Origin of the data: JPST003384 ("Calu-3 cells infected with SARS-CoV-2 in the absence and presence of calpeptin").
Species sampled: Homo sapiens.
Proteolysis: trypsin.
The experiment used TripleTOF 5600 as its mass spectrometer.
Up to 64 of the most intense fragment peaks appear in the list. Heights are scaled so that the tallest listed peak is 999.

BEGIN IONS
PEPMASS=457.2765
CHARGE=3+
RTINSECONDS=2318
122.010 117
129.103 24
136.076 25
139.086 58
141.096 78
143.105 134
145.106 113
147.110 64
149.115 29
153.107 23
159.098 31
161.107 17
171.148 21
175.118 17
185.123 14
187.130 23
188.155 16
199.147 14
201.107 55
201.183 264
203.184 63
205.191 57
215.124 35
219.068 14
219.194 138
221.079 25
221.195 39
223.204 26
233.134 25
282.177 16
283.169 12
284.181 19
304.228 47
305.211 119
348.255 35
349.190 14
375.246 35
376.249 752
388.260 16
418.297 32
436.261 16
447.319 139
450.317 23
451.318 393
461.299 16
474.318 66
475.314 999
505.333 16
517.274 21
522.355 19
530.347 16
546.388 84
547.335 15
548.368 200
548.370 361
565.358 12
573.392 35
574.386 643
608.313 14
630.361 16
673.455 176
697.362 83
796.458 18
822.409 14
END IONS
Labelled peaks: 451.32: y1 +K(+304.21), 548.37: y2 +P, 697.36: y3 +C(+45.99), 349.19: y3^2, 376.25: b1 +(+304.21)-A, 475.31: b2 +V, 574.39: b3 +V, 673.46: b4 +V, 348.26: a1, 447.32: a2, 546.39: a3, 305.21: tag ion
Suggested sequence: (+304.21)-AVVVC(+45.99)PK(+304.21) [secure]
PTMs: an iTRAQ 8-plex tag on the N-terminus, methylthio (MMTS) blocking on C5 and an iTRAQ 8-plex tag on K7
Chemical formula: C47[13C]14H108N14[15N]2O14S2
Mass error: -0.4 ppm
Share of listed intensity explained: 63%
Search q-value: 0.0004
Precursor neutral mass: 1368.808 Da
Stretches of unproven order: none